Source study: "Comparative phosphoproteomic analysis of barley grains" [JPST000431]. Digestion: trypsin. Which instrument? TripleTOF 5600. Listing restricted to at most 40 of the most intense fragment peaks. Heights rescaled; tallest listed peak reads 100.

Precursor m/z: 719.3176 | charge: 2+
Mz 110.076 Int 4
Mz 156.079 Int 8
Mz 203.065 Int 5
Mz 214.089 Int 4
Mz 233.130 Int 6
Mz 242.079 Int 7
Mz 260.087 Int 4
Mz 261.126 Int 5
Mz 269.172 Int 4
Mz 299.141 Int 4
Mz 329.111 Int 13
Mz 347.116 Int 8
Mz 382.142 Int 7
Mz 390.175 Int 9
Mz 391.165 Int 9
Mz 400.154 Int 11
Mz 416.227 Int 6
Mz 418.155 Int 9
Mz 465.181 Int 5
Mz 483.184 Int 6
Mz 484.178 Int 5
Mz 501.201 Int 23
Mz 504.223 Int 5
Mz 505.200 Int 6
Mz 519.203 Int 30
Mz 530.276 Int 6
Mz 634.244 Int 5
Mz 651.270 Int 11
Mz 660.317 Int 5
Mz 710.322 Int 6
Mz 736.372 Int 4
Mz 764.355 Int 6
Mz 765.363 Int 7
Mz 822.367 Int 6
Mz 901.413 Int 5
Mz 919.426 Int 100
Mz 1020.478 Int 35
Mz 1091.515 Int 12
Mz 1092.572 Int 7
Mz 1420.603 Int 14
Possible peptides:
1. DSGSATPYENFLH (confident, 99%)
PTMs: none; Mass error: -0.1 ppm; Share of listed intensity explained: 72%; Bond coverage: 9 of 12
Ions assigned:
y(1)	156.079
b(2)	203.065
b(3)-H2O	242.079
b(3)	260.087
b(4)-H2O	329.111
b(4)	347.116
b(5)-H2O	400.154
y(3)	416.227
b(5)	418.155
b(6)-H2O	501.201
b(6)	519.203
y(4)	530.276
int. PYENF	651.270
parent-H2O++	710.322
int. PYENFL	764.355
y(6)	822.367
y(7)-H2O	901.413
y(7)	919.426
y(8)	1020.478
y(9)	1091.515